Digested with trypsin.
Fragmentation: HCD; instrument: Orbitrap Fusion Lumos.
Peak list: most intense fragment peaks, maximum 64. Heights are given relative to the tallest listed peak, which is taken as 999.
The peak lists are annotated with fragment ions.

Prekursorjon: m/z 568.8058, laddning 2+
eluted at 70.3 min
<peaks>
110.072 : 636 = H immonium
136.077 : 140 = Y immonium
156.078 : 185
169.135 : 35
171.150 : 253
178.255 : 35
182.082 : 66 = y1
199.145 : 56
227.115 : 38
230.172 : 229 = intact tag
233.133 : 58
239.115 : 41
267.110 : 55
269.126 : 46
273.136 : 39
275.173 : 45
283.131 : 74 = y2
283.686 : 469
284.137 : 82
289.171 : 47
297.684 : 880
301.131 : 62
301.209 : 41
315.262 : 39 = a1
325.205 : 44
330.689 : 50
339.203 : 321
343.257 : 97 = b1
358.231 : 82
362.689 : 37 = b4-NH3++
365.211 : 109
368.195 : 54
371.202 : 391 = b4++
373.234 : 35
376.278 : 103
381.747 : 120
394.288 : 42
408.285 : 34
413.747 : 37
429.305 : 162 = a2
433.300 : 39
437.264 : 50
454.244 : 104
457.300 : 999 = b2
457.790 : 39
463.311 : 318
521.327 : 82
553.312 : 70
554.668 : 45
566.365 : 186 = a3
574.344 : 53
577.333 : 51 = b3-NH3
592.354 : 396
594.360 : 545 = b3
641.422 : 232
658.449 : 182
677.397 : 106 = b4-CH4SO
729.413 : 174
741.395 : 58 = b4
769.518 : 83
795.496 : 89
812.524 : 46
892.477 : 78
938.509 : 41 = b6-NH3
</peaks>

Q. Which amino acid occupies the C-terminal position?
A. Tyrosine, i.e. Y.

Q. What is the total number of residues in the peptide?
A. Residue count: 7.

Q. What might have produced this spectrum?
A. [TMT6plex]-LNHM[Oxidation]ITY
Assignment confidence: secure

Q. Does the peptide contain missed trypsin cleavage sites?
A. None were missed.